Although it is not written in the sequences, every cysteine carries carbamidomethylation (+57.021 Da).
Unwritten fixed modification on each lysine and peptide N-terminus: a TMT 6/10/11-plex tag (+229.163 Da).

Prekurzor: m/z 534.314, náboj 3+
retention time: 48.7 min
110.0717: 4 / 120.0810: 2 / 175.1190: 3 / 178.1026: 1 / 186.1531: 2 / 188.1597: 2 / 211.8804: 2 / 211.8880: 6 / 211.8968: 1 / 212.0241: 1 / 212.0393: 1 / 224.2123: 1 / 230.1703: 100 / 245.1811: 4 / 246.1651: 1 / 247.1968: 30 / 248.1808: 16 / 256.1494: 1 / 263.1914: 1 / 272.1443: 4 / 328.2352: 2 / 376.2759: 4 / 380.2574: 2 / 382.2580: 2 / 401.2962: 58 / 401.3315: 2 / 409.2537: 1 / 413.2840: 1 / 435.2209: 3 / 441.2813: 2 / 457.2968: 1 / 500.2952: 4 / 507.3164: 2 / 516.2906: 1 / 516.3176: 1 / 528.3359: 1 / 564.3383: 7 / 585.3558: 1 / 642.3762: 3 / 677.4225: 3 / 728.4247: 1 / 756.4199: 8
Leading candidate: GLGAGGNPAIGMK (90%)
PTMs: only the fixed ones
Explained intensity: 44%
Backbone bonds with an ion: 9 of 12
Protein's organism: Synechococcus elongatus
Neutral mass: 1599.920 Da
Order not shown by the fragments: G1-G3, P8-A9
Matched peaks:
110.0717: 4 "?" / 120.0810: 2 "?" / 175.1190: 3 "?" / 178.1026: 1 "?" / 186.1531: 2 "?" / 188.1597: 2 "?" / 211.8804: 2 "?" / 211.8880: 6 "?" / 211.8968: 1 "?" / 212.0241: 1 "?" / 212.0393: 1 "?" / 224.2123: 1 "?" / 230.1703: 100 "cleaved tag" / 245.1811: 4 "?" / 246.1651: 1 "?" / 247.1968: 30 "?" / 248.1808: 16 "?" / 256.1494: 1 "?" / 263.1914: 1 "?" / 272.1443: 4 "?" / 328.2352: 2 "?" / 376.2759: 4 "y1" / 380.2574: 2 "?" / 382.2580: 2 "?" / 401.2962: 58 "?" / 401.3315: 2 "?" / 409.2537: 1 "?" / 413.2840: 1 "?" / 435.2209: 3 "?" / 441.2813: 2 "?" / 457.2968: 1 "b3" / 500.2952: 4 "?" / 507.3164: 2 "y2" / 516.2906: 1 "?" / 516.3176: 1 "?" / 528.3359: 1 "b4" / 564.3383: 7 "y3" / 585.3558: 1 "b5" / 642.3762: 3 "b6" / 677.4225: 3 "y4" / 728.4247: 1 "a7" / 756.4199: 8 "b7"

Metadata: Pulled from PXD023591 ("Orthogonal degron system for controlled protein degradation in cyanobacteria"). The sample was obtained from Synechococcus elongatus PCC 7942 = FACHB-805. Proteolytic enzyme: trypsin.